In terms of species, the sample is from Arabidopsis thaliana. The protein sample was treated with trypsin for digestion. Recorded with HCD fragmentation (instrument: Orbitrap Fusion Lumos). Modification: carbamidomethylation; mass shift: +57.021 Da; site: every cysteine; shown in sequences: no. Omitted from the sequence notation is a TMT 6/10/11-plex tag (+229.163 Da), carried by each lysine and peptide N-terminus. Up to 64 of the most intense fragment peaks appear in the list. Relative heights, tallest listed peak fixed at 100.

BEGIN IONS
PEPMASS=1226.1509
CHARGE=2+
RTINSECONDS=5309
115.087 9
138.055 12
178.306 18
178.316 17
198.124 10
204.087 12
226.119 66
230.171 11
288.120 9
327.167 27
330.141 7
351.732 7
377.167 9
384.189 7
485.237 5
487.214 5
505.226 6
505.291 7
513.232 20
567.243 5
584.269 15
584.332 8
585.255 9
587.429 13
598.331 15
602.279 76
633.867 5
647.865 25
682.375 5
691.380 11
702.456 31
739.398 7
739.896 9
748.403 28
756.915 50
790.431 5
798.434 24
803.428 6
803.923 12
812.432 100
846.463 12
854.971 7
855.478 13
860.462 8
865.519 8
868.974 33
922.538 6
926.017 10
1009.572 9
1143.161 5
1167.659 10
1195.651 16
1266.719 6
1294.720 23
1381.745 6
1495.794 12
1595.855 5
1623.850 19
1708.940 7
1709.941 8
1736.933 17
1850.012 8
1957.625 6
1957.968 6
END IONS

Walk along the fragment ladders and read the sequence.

Precursor at m/z 1226.1509 and 2+, hence neutral mass 2450.287 Da.

Reading from the C-terminal end, the y series starts at water plus a proton (19.018):
y(n) 377.167: +358.149 = residues left unassigned
y(n) 505.226: +128.059 = Q
y(n) 602.279: +97.053 = P
End of the y ladder to MH+: 1849.02 = residues left unassigned

Here is the b series, read from the N-terminus and starting from a proton (1.007):
b1 587.429: +586.422 = K(+229.16) with the terminal +229.16
b2 702.456: +115.027 = D
b3 865.519: +163.063 = Y
b4 922.538: +57.019 = G
b5 1009.572: +87.034 = S
b6 1195.651: +186.079 = W
b7 1294.720: +99.069 = V
b8 1381.745: +87.025 = S
b9 1495.794: +114.049 = N
b10 1623.850: +128.056 = Q
b11 1736.933: +113.083 = L/I
b12 1850.012: +113.079 = L/I

What the steps support is KDYGSWVSNQLLPQ(358.149 Da); they leave the rest open. Any L could be I.

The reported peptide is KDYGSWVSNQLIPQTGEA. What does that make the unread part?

358.149 Da is TGEA, whose residues add up to 358.149.
Its calculated mass is 2450.285 Da, and the precursor gives 2450.287.

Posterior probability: 99%
Assignments:
198.12	internal PQ-28
226.12	internal PQ
230.17	whole tag
288.12	internal TGE
327.17	internal PQT
330.14	internal SNQ
377.17	y4
384.19	internal PQTG
487.21	y5-18
505.23	y5
513.23	internal PQTGE
584.27	y6-18
585.26	y6-17
587.43	b1
602.28	y6
702.46	b2
739.40	b9-18^2
739.90	b9-18^2 M+1
748.40	b9^2
803.43	b10-18^2
803.92	b10-17^2
812.43	b10^2
860.46	b11-17^2
865.52	b3
868.97	b11^2
922.54	b4
1009.57	b5
1167.66	a6
1195.65	b6
1266.72	a7
1294.72	b7
1381.75	b8
1495.79	b9
1595.86	a10
1623.85	b10
1708.94	a11
1709.94	a11 M+1
1736.93	b11
1850.01	b12